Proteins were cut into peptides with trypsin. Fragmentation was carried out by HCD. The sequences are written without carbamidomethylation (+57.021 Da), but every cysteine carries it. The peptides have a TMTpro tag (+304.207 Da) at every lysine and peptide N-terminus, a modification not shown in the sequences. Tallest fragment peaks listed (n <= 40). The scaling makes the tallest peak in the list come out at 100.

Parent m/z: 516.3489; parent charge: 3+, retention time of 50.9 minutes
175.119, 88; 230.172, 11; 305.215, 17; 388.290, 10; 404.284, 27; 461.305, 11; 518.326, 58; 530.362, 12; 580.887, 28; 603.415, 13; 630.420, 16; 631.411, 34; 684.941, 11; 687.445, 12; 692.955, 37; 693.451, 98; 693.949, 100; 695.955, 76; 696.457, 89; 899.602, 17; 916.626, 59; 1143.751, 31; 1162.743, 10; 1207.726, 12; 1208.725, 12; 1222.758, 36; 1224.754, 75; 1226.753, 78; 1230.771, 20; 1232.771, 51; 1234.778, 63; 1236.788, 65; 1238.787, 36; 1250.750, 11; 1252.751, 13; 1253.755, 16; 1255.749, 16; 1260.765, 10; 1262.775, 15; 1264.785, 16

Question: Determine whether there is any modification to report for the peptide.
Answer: No modification to report.

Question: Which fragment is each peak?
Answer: 175.12 [y(1)], 916.63 [y(5)], 1143.75 [y(7)], 404.28 [b(1)], 518.33 [b(2)], 631.41 [b(3)], 580.89 [b(5)^2], 630.42 [b(6)^2], 899.60 [y(5)-NH3], 603.42 [a(3)], 305.22 [whole tag]

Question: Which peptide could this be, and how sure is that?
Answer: VNIPKVLR (99%)

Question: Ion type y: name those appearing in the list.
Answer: y1, y5 and y7.

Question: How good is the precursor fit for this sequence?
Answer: Theoretical m/z 516.3478; mass error +2.1 ppm.

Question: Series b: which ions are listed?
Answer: b1, b2, b3, b5 and b6.